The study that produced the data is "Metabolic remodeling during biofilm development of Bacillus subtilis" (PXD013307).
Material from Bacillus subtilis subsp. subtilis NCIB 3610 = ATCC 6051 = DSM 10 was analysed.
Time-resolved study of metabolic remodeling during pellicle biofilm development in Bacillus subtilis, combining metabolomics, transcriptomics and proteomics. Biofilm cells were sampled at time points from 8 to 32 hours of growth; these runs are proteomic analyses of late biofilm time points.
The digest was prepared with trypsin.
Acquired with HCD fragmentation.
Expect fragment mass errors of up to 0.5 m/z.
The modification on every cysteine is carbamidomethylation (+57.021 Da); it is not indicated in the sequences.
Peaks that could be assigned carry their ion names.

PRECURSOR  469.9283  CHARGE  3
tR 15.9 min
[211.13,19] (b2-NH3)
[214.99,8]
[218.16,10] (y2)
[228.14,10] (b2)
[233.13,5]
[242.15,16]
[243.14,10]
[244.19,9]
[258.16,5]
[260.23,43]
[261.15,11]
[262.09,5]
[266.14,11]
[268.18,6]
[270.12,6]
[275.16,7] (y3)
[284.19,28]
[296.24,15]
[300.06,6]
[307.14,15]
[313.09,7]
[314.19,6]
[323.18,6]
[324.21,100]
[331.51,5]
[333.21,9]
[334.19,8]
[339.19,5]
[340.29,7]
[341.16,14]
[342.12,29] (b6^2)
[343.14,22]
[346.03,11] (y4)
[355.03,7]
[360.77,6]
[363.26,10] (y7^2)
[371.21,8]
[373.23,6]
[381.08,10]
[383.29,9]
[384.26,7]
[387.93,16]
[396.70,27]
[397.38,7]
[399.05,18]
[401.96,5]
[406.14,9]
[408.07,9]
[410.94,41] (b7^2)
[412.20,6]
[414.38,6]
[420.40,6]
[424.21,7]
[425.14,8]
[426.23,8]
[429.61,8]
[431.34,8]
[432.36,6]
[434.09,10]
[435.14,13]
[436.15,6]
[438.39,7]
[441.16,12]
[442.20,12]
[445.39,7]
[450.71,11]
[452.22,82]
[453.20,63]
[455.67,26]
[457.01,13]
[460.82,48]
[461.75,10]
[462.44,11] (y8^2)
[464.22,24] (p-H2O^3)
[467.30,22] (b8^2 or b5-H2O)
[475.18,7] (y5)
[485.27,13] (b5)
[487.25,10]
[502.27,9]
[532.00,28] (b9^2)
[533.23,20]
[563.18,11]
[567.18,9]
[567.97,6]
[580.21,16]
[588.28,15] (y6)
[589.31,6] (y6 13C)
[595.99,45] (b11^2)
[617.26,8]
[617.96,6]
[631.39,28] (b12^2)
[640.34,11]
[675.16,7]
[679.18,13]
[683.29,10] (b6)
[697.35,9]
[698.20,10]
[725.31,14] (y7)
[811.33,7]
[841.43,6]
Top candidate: RADAAK[+70.0419]HLEAGAK [probable, 90%]
Calculated mass: 1406.7630 Da
Cleavages seen: 9 of 12
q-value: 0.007
From protein: Glyceraldehyde-3-phosphate dehydrogenase 1 (gapA, P09124)
Organism: Bacillus subtilis
Observed mass: 1406.763 Da
Stretches of unproven order: R1-A2, D3-A5